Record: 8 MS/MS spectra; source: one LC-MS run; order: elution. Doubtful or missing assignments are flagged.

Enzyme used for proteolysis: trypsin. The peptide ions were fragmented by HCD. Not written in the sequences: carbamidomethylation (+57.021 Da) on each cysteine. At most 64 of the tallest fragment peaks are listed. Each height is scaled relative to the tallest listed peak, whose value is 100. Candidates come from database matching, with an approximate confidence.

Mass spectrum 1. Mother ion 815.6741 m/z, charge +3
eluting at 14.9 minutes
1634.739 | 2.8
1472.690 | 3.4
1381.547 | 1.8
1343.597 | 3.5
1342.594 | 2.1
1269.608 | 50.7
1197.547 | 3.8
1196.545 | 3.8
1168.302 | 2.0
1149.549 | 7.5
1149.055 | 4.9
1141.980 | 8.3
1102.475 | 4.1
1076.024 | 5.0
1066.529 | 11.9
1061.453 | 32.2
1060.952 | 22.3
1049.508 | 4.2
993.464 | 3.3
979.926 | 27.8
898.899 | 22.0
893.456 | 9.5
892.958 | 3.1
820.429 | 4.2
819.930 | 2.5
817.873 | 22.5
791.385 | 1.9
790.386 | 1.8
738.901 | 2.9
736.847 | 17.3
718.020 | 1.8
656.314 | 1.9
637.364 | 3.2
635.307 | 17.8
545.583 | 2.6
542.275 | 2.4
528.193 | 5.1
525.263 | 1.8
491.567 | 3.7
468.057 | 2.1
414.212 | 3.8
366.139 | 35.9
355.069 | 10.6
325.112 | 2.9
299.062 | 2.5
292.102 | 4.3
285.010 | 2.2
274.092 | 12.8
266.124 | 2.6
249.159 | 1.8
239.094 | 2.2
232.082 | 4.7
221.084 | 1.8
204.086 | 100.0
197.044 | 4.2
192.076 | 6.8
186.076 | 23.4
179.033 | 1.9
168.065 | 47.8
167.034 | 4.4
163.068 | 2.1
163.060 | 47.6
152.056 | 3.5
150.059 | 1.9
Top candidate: YIHQNYTK with an N-glycan of about 1378 Da, composition not settled
Est. probability: 90%
Precursor neutral mass: 2444.000 Da
Peak labels:
  168.065 HexNAc-2H2O
  186.076 HexNAc-H2O
  204.086 HexNAc
  249.159 a2+
  266.124 int HQ
  366.139 HexHexNAc
  414.212 b3+
  491.567 Y2+++
  525.263 y4+
  528.193 Hex2HexNAc
  542.275 b4+
  545.583 Y3+++
  635.307 y5-H2O+
  656.314 b5+
  736.847 Y2++
  790.386 y6+
  817.873 Y3++
  898.899 Y4++
  979.926 Y5++
  1066.529 Y0+
  1269.608 Y1+
  1472.690 Y2+
  1634.739 Y3+

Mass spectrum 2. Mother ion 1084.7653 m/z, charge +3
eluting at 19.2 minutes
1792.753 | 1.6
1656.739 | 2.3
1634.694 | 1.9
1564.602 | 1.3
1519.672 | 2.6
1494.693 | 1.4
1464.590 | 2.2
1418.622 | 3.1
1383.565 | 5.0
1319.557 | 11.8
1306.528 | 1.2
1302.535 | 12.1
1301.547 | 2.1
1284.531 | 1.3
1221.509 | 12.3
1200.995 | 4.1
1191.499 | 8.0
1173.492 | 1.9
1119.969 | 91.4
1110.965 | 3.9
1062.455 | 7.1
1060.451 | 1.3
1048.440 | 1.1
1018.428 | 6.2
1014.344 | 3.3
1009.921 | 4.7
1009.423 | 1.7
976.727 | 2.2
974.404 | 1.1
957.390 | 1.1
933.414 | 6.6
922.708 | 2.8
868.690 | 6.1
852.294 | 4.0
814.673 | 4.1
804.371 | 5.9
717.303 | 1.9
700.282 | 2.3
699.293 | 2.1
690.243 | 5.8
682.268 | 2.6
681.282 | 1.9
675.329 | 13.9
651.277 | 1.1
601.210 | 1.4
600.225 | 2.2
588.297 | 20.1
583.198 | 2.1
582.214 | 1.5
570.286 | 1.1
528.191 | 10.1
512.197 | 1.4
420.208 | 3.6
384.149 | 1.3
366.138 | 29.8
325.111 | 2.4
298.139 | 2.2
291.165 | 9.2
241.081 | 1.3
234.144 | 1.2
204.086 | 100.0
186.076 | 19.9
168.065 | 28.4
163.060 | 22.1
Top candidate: ENGTDTVQEEEESPAEGSK with an N-glycan of about 1216 Da, composition not settled
Est. probability: 90%
Precursor neutral mass: 3251.274 Da
Peak labels:
  168.065 HexNAc-2H2O
  186.076 HexNAc-H2O
  204.086 HexNAc
  234.144 y2+
  291.165 y3+
  298.139 int PAE
  366.138 HexHexNAc
  384.149 b4-H2O+
  420.208 y4+
  528.191 Hex2HexNAc
  570.286 y6-H2O+
  588.297 y6+
  600.225 b6-H2O+
  601.210 b6-NH3+
  651.277 y12-H2O++
  675.329 y7+
  699.293 b7-H2O+
  700.282 b7-NH3+
  717.303 b7+
  804.371 y8+
  814.673 Y2+++
  868.690 Y3+++
  922.708 Y4+++
  933.414 y9+
  974.404 b9+
  976.727 Y5+++
  1018.428 Y0++
  1062.455 y10+
  1119.969 Y1++
  1173.492 y11-H2O+
  1191.499 y11+
  1221.509 Y2++
  1301.547 y12-H2O+
  1302.535 y12-NH3+
  1319.557 y12+
  1383.565 Y4++
  1418.622 y13+
  1464.590 Y5++
  1519.672 y14+
  1634.694 y15+
  1792.753 y17+

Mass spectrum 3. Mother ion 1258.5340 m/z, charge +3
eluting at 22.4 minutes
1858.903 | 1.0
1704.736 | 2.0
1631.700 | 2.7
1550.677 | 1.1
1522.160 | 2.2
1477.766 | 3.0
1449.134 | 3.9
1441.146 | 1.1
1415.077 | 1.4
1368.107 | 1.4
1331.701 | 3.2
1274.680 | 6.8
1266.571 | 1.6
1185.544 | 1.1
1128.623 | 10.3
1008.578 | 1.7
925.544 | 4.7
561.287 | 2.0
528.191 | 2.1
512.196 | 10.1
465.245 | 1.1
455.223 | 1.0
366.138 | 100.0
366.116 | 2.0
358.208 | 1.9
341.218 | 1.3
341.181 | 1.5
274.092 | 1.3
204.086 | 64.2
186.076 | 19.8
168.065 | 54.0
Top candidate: LLNINPNK with an N-glycan of about 2848 Da, composition not settled
Est. probability: 90%
Precursor neutral mass: 3772.580 Da
Peak labels:
  168.065 HexNAc-2H2O
  186.076 HexNAc-H2O
  204.086 HexNAc
  341.181 y3-NH3+
  341.218 b3+
  358.208 y3+
  366.138 HexHexNAc
  455.223 y4-NH3+
  512.196 HexHexNAcFuc
  528.191 Hex2HexNAc
  925.544 Y0+
  1128.623 Y1+
  1274.680 Y1+Fuc+
  1331.701 Y2+
  1477.766 Y2+Fuc+

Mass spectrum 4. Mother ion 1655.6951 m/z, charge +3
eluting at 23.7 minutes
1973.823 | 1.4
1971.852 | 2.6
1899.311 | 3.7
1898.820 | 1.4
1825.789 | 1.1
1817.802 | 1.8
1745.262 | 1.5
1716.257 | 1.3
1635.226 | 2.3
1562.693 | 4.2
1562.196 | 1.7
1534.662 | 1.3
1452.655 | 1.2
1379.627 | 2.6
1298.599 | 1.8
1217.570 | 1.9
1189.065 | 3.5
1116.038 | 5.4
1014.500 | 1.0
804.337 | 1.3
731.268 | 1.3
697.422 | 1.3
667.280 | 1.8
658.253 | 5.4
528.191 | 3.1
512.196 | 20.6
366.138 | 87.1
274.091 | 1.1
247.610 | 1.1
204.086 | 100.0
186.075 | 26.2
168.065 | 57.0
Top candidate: no reliable match
Precursor neutral mass: 4964.063 Da

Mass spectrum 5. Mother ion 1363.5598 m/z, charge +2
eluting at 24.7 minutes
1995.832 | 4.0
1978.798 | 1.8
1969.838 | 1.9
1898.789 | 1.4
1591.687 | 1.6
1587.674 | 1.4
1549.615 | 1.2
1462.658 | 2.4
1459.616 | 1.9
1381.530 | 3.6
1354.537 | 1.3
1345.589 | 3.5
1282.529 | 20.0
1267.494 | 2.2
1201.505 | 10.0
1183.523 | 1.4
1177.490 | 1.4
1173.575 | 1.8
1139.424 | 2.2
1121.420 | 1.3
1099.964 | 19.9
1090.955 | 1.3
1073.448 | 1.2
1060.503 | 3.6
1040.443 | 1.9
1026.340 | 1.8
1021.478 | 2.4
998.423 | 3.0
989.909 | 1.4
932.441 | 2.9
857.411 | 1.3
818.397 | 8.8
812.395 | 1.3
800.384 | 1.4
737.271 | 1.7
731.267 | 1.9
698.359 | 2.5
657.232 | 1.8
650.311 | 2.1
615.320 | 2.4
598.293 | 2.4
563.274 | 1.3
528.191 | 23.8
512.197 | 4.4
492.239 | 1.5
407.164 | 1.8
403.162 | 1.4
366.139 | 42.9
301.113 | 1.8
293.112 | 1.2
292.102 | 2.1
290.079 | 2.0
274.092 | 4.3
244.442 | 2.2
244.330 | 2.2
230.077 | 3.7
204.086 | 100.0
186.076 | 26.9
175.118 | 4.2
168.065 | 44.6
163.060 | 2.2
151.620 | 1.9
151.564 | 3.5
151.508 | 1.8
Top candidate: NDAGSYECEIQNPASANR, glycosylated (about 730 Da of glycan, composition uncertain)
Est. probability: 90%
Precursor neutral mass: 2725.105 Da
Peak labels:
  168.065 HexNAc-2H2O
  175.118 y1+
  186.076 HexNAc-H2O
  204.086 HexNAc
  230.077 b2+
  290.079 int EC
  293.112 int YE
  301.113 b3+
  366.139 HexHexNAc
  403.162 int CEI
  528.191 Hex2HexNAc
  598.293 y6-NH3+
  615.320 y6+
  737.271 b7+
  857.411 y8+
  998.423 Y0++
  1026.340 b9+
  1099.964 Y1++
  1121.420 b10-H2O+
  1139.424 b10+
  1201.505 Y2++
  1267.494 b11+
  1282.529 Y3++
  1381.530 b12+
  1549.615 b14+
  1995.832 Y0+

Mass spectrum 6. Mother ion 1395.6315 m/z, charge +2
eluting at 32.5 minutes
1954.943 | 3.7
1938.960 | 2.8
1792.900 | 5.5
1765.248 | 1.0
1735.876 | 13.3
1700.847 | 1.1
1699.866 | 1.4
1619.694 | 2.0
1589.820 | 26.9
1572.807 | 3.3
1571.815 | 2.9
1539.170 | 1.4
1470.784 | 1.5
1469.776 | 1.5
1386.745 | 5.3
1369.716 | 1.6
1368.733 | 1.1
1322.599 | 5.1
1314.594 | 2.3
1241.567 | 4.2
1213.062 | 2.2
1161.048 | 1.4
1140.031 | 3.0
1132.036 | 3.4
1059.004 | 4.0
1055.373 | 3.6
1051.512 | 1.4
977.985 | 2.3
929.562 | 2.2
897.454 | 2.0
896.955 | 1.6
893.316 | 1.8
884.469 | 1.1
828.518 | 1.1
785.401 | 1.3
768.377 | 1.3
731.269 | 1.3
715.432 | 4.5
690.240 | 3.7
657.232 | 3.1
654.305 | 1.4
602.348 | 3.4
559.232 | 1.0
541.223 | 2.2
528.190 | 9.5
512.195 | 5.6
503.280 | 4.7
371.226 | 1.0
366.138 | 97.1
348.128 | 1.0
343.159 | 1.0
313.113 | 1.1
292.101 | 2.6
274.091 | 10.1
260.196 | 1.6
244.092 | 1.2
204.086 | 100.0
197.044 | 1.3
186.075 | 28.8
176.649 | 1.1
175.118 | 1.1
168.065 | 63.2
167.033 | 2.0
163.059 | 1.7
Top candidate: EVNDTLLVNELK plus an N-glycan near 1404 Da; its composition is open
Est. probability: 90%
Precursor neutral mass: 2789.248 Da
Peak labels:
  168.065 HexNAc-2H2O
  186.075 HexNAc-H2O
  204.086 HexNAc
  244.092 int NE
  260.196 y2+
  343.159 b3+
  366.138 HexHexNAc
  371.226 y3-H2O+
  503.280 y4+
  512.195 HexHexNAcFuc
  528.190 Hex2HexNAc
  541.223 b5-H2O+
  559.232 b5+
  602.348 y5+
  654.305 b6-H2O+
  715.432 y6+
  768.377 b7-NH3+
  785.401 b7+
  828.518 y7+
  884.469 b8+
  896.955 Y2++
  897.454 Y2++ 13C
  929.562 y8+
  977.985 Y3++
  1059.004 Y4++
  1140.031 Y5++
  1386.745 Y0+
  1589.820 Y1+
  1735.876 Y1+Fuc+
  1792.900 Y2+
  1938.960 Y2+Fuc+
  1954.943 Y3+

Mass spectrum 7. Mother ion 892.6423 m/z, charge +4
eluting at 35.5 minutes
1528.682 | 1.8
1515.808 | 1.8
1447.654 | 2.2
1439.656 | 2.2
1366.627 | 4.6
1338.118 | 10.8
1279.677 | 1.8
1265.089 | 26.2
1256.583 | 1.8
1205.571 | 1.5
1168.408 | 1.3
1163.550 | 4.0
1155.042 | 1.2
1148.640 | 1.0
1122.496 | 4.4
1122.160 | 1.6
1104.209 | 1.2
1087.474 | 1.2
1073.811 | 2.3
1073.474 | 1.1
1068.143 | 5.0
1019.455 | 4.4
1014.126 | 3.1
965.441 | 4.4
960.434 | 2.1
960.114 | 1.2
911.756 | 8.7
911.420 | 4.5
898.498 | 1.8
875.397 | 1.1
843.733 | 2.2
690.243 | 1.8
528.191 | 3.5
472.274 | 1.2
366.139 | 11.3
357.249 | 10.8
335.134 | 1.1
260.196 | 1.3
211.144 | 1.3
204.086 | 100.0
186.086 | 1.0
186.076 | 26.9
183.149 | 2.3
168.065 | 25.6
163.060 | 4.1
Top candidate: YGN[Glycan:HexNAc3Hex3Fuc1]MTEDHVMHLLQNADPLK
Est. probability: 90%
Formula: C148H235N31O66S2; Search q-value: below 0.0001; Precursor neutral mass: 3566.540 Da
Peak labels:
  168.065 HexNAc-2H2O
  183.149 int PL-CO
  186.076 HexNAc-H2O
  186.086 int NA
  204.086 HexNAc
  211.144 int PL
  260.196 y2+
  335.134 b3+
  357.249 y3+
  366.139 HexHexNAc
  472.274 y4+
  528.191 Hex2HexNAc
  843.733 Y1+++
  898.498 y8+
  911.420 Y2+++
  911.756 Y2+++ 13C
  960.114 Y2+Fuc+++
  965.441 Y3+++
  1019.455 Y4+++
  1073.474 Y5+++
  1073.811 Y5+++ 13C
  1148.640 y10+
  1163.550 Y0++
  1265.089 Y1++
  1279.677 y11+
  1338.118 Y1+Fuc++
  1366.627 Y2++
  1439.656 Y2+Fuc++
  1447.654 Y3++
  1515.808 y13+
  1528.682 Y4++

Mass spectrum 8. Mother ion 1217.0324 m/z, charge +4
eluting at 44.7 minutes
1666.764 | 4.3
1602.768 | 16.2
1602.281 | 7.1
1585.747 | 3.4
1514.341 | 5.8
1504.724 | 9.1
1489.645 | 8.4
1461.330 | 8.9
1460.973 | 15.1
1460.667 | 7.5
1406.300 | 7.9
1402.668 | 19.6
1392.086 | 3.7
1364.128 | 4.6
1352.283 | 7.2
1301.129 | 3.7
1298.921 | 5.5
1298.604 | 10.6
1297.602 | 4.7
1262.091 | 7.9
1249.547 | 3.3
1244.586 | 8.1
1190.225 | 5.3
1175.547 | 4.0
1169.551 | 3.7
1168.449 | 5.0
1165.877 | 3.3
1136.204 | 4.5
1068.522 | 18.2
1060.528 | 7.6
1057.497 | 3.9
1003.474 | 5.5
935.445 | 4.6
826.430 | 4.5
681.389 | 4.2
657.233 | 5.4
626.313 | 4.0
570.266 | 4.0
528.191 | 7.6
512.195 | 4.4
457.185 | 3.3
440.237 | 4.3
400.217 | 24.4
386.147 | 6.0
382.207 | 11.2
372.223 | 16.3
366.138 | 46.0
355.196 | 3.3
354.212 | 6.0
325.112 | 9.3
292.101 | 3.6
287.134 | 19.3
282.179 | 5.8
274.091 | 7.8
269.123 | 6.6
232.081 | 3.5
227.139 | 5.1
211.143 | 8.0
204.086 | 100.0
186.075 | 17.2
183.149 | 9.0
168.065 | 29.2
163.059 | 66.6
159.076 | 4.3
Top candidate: SAAGLPIAPCGAIANSLFNDSFSLWHQR carrying about 1865 Da of N-glycan of unsettled composition
Est. probability: 90%
Precursor neutral mass: 4864.100 Da
Peak labels:
  159.076 b2+
  168.065 HexNAc-2H2O
  183.149 int LP-CO
  186.075 HexNAc-H2O
  204.086 HexNAc
  211.143 int LP
  269.123 b4-H2O+
  282.179 int PIA
  287.134 b4+
  366.138 HexHexNAc
  372.223 a5+
  382.207 b5-H2O+
  386.147 int APCG
  400.217 b5+
  440.237 y3+
  528.191 Hex2HexNAc
  570.266 int PCGAIA
  626.313 y4+
  681.389 b8+
  826.430 y6+
  1060.528 y8+
  1068.522 Y1+++
  1136.204 Y2+++
  1175.547 y9+
  1190.225 Y3+++
  1301.129 y23++
  1602.281 Y1++